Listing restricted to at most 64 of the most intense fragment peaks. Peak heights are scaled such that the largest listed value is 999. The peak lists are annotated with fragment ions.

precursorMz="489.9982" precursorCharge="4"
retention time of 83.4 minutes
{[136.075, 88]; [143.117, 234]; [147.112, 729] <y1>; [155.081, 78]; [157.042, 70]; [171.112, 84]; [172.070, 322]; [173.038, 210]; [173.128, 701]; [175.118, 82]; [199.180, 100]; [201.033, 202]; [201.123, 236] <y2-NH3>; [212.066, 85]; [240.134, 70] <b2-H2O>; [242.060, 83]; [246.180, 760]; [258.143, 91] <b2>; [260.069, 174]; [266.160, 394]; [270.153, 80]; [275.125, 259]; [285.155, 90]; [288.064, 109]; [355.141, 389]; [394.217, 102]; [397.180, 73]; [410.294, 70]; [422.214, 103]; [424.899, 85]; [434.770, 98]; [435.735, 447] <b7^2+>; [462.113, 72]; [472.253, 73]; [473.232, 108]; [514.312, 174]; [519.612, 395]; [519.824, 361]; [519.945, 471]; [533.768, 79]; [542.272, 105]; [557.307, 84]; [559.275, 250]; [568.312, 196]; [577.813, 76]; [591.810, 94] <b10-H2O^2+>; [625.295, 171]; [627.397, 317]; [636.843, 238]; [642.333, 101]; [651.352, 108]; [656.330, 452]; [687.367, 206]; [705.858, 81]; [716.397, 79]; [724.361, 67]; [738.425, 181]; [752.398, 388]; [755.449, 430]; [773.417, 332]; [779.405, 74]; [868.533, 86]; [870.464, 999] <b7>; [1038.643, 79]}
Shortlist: {"KEEWLLAKMAVAMS[Phospho]AAK": "30%", "other": "70%"}

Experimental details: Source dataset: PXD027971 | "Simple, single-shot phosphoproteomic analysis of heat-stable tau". Species listed for the study: Macaca mulatta and Rattus norvegicus. Experimental condition: material: dorsolateral prefrontal cortex; time: 7 years of age; age group: young; extract: heat-stable fraction, total lysate (unenriched). Protein digestion was performed with trypsin. Which instrument? Q Exactive.